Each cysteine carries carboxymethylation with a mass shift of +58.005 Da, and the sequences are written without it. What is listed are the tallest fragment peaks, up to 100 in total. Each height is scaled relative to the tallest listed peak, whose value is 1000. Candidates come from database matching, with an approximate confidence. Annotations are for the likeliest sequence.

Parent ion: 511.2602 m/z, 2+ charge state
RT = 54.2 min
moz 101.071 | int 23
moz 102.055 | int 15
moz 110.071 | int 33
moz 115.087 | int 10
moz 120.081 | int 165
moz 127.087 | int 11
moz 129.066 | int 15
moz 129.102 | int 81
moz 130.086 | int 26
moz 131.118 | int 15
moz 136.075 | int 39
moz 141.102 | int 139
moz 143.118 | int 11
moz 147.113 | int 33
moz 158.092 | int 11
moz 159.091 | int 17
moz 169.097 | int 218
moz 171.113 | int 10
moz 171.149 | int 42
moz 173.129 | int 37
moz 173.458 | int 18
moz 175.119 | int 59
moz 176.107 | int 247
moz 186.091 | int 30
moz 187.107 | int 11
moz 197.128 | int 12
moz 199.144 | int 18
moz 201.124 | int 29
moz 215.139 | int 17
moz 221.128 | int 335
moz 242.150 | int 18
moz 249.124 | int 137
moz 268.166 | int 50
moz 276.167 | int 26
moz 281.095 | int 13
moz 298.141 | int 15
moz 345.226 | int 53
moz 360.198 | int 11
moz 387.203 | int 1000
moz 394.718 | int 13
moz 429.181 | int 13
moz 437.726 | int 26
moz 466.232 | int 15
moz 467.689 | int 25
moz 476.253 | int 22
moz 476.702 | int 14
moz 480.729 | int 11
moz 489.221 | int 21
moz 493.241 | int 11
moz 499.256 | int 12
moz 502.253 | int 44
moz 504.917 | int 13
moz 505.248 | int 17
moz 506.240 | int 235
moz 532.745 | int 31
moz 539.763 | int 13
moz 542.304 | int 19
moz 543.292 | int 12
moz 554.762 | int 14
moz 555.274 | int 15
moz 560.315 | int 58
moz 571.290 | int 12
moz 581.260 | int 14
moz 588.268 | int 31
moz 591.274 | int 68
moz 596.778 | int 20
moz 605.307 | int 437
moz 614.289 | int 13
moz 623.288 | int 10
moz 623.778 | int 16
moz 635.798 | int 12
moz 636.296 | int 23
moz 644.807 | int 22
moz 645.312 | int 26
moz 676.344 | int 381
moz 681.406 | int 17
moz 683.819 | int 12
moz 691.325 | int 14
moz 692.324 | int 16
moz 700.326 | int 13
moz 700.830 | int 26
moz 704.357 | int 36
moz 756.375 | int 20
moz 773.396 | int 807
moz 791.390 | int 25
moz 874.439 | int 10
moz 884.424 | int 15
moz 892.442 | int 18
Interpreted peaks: 175.119 (y1); 345.226 (y3); 506.240 (y4); 605.307 (y5); 676.344 (y6); 773.396 (y7); 387.203 (y7²⁺); 874.439 (y8); 437.726 (y8²⁺); 249.124 (b2); 158.092 (y1-NH3); 756.375 (y7-NH3); 221.128 (a2); 502.253 (precursor-H2O²⁺); 141.102 (internal PA-CO); 143.118 (internal AV-CO); 169.097 (internal PA); 171.113 (internal AV); 268.166 (internal PAV); 429.181 (internal PAVC); 120.081 (F immonium)
Peptide: FTPAVCGLR, secure, 99%
Modifications: only the fixed ones
Molecular formula: C45H72N12O13S
Mass error: -0.4 ppm
Bond coverage: 7 of 8
Measured neutral mass: 1020.506 Da
Residues whose order the peaks leave open: G7-L8
Looks chimeric with: VVDSLQTSLDAETR, 3+, precursor 511.93. Ions: 199.144 (b2); 276.167 (y2); 591.274 (y5); 704.357 (y6); 791.390 (y7); 892.442 (y8)

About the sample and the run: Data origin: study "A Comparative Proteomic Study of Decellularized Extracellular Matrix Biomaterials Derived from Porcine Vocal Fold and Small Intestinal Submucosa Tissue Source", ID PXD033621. The sample was obtained from Sus scrofa. Recorded for this sample: material: vocal fold; treatment: native (not decellularized). Proteins were subjected to digestion with trypsin. MS/MS acquired on Orbitrap Fusion.